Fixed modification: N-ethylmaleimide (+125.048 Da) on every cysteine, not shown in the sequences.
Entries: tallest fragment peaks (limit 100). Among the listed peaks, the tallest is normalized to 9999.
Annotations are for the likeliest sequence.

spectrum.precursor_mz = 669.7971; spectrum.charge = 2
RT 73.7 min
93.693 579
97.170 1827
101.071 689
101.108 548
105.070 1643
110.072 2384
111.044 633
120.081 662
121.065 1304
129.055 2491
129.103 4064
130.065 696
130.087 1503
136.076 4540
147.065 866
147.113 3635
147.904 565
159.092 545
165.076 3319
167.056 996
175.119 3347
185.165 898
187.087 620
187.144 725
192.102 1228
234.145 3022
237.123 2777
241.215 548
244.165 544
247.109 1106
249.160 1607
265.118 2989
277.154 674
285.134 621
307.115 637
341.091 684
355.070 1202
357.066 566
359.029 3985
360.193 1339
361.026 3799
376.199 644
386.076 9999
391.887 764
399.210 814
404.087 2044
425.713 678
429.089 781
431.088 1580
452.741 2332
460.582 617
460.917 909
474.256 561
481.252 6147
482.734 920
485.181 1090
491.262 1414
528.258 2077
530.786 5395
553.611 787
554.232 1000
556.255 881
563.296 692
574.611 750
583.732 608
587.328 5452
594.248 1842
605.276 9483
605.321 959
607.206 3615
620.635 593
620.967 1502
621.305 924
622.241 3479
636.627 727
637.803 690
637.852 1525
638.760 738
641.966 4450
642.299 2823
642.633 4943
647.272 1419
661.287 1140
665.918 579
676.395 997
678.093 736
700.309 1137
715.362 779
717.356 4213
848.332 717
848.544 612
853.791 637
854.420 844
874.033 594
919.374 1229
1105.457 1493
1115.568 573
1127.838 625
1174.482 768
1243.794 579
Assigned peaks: y1 +K (147.113), y2 +S (234.145), y4 +AW (491.262), y6 +PE (717.356), y7 +H (854.420), b3 +CQQ (485.181), b4 +H (622.241), b6 +PE (848.332), b7 +A (919.374), b8 +W (1105.457), y1-H2O (129.103), y1-NH3 (130.087), y8-H2O²⁺ (482.734), b9-H2O (1174.482), a4 (594.248), prec-NH3²⁺ (661.287), immonium Q (101.071), immonium K (101.108), immonium H (110.072), immonium W (159.092)
Putative peptide: CQQHPEAWSK [confident]
Chemical formula: C58H83N17O18S
Mass error: -2.0 ppm
Neutral mass: 1337.580 Da

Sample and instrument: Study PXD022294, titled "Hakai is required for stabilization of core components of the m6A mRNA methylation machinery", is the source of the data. Taxonomy: Drosophila melanogaster. Experimental condition: strain: S2R+; material: cells; genotype: control knockdown (lacZ dsRNA). Protease: trypsin. Fragmentation by HCD; spectra measured on Q Exactive Plus.